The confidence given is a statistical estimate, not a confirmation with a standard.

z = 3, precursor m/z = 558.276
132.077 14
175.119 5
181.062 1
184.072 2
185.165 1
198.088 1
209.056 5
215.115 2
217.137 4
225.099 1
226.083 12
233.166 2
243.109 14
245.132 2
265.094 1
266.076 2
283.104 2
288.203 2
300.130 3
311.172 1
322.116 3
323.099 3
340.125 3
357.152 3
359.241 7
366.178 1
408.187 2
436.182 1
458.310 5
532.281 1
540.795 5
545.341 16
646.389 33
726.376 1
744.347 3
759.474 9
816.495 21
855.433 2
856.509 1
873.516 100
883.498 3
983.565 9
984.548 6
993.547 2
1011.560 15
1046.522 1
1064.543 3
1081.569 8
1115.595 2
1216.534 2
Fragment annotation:
  175.12 y1
  217.14 a2
  744.35 y6
  1216.53 y11
  245.13 b2
Interpretation: MIVIDGSNVAMEHTR
ID confidence: probable, 90%
Calculated mass: 1671.8073 Da
Explained intensity: 4%
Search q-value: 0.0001
Protein: Uncharacterized protein LOC113495789 isoform X1 (LOC113495789, A0A7E5VQC4)
Protein positions: 355-369
Measured neutral mass: 1671.806 Da
Order not fixed by the main ion series: M1-I2, V3-I4, D5-V9, A10-T14

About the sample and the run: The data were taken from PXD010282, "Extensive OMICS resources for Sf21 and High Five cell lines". Species in the dataset: Spodoptera frugiperda and Trichoplusia ni. Recorded for this sample: strain: High Five; material: cells; extract: tryptic peptides, high pH reversed-phase prefractionated; method: MaxQuant Andromeda peak list, HCD FTMS. Proteins were cut into peptides with trypsin. Note that fragments of known charge are reported as if singly charged.